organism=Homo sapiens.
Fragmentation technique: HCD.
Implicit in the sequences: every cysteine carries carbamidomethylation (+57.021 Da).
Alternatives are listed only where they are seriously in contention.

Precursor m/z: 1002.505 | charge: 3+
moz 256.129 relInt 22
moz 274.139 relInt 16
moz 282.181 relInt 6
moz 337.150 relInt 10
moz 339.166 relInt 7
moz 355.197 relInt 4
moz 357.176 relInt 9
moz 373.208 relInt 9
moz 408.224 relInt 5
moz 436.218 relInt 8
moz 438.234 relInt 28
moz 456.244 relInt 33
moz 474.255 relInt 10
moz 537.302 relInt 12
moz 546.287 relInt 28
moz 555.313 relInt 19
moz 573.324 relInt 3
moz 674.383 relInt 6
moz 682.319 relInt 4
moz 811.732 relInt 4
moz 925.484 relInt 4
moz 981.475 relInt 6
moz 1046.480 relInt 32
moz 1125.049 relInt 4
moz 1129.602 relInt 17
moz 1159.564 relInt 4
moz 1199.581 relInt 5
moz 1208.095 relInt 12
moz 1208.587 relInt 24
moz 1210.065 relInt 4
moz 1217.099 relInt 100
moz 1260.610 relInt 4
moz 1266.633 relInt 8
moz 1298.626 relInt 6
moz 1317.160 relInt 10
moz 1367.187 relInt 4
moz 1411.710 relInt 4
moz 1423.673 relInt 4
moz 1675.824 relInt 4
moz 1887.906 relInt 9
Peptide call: SSVVTVPSSSLGTQTYICNVNHKPSNTK
Reliability: probable
Calculated mass: 3004.4924 Da | Residues the ladder does not order: S1-V3, P7-S8, S9-L11, G12-Q14, T15-Y16, C18-V20, N21-H22, P24-K28
Fragment ions: b3-H2O 256.129, b3 274.139, b4-H2O 355.197, b4 373.208, b5-H2O 456.244, b5 474.255, y5 546.287, b6-H2O 555.313, b6 573.324, y6 674.383, y8 925.484, y17 2+ 981.475, y20 2+ 1125.049, y21-H2O 2+ 1159.564, y22-H2O 2+ 1208.095, y22-NH3 2+ 1208.587, y22 2+ 1217.099, y23 2+ 1266.633, y11 1298.626, y24 2+ 1317.160, y12 1411.710, y14 1675.824, y16-NH3 1887.906